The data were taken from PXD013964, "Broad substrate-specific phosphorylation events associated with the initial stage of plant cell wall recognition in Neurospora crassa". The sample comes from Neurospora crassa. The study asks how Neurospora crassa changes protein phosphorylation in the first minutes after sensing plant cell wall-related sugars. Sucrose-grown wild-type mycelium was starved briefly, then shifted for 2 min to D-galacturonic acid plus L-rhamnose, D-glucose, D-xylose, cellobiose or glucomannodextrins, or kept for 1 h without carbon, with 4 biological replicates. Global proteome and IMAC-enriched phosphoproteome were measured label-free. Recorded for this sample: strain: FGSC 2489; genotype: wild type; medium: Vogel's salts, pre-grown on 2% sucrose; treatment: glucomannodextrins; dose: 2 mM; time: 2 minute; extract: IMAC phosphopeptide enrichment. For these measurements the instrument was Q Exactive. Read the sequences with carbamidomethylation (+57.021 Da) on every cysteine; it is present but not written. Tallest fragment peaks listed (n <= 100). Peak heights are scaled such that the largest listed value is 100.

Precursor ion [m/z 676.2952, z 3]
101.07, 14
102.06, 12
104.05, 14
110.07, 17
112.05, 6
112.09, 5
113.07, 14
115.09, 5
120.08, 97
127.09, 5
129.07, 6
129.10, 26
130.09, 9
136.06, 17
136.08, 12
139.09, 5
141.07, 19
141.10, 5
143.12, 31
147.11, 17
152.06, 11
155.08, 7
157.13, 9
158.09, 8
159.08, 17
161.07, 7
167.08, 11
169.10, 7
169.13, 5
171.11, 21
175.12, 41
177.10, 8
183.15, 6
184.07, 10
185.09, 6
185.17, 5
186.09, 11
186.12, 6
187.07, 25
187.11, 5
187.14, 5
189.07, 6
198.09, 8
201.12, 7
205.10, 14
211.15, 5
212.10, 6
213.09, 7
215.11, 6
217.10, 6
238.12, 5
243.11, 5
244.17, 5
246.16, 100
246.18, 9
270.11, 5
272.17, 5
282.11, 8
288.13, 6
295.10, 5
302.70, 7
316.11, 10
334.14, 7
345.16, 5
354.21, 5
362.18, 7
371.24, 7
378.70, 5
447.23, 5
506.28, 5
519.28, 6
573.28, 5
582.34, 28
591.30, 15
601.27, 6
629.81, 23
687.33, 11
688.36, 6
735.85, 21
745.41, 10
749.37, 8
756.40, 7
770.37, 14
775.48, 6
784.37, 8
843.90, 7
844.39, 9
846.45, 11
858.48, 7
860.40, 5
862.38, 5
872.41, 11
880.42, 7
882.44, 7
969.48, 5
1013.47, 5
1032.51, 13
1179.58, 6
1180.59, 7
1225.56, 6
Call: GGAGFS(+79.97)PDLERGPDVMDAR 99%
Modified residues: phosphorylation on S6
Molecular formula: C81H128N25O32PS
Monoisotopic mass: 2025.8616 Da
Precursor error: +1.1 ppm
Matched intensity: 38%
Residues whose order the peaks leave open: G1-A3, F5-S6, E10-R11, G12-D14, V15-D17
Peak identities: 102.06 immonium E | 104.05 immonium M | 112.09 immonium R-NH3 | 120.08 immonium F | 158.09 a3 | 175.12 y1 | 186.09 b3 | 215.11 a4 | 243.11 b4 | 246.16 y2 | 270.11 internal GPD | 573.28 y10++ | 591.30 y5 | 629.81 y11++ | 687.33 y12++ | 735.85 y13++ | 770.37 y14-H3PO4++ | 784.37 b9-H3PO4 | 843.90 y15-H3PO4++ | 860.40 y8 | 872.41 y16-H3PO4++